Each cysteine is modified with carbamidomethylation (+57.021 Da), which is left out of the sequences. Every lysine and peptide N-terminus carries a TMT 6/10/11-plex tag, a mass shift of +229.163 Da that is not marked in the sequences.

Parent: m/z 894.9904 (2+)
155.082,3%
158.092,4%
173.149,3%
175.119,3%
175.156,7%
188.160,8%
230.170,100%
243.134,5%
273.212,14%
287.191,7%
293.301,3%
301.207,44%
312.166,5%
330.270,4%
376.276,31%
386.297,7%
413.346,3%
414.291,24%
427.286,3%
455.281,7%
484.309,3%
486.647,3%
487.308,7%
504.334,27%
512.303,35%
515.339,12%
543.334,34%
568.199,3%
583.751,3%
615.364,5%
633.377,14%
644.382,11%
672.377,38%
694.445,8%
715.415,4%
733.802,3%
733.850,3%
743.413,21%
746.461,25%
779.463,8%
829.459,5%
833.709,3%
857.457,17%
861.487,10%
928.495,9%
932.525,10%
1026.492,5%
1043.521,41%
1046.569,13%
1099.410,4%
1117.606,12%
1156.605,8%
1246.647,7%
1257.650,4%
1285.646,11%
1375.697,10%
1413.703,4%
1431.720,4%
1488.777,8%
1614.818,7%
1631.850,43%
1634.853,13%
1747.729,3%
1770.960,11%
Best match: ALEEANADLEQK
Est. probability: 0.99
Modifications: only the fixed ones
Molecular formula: C71[13C]8H131N17[15N]2O27
Calculated monoisotopic mass: 1787.9671 Da
Precursor mass error: -0.5 ppm
Intensity explained: 73%
Bonds covered: 11 of 11
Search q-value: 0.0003
Organism: Mus musculus
Measured neutral mass: 1787.966 Da
Order taken from the database: none
Assignments: whole tag at 230.170, int LE at 243.134, a1+ at 273.212, b1+ at 301.207, y1+ at 376.276, a2+ at 386.297, b2+ at 414.291, y2-NH3+ at 487.308, y2+ at 504.334, a3+ at 515.339, b3+ at 543.334, y3-H2O+ at 615.364, y3+ at 633.377, a4+ at 644.382, b4+ at 672.377, a5+ at 715.415, b5+ at 743.413, y4+ at 746.461, a6+ at 829.459, b6+ at 857.457, y5+ at 861.487, b7+ at 928.495, y6+ at 932.525, b8-NH3+ at 1026.492, b8+ at 1043.521, y7+ at 1046.569, y8+ at 1117.606, b9+ at 1156.605, y9+ at 1246.647, a10+ at 1257.650, b10+ at 1285.646, y10+ at 1375.697, b11+ at 1413.703, y11+ at 1488.777

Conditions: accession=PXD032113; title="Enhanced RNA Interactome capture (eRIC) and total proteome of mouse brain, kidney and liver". The specimen is from Mus musculus. Sample details: strain: C57BL/6J; genotype: wild type. The digest was prepared with trypsin. These spectra were measured on Orbitrap Fusion Lumos.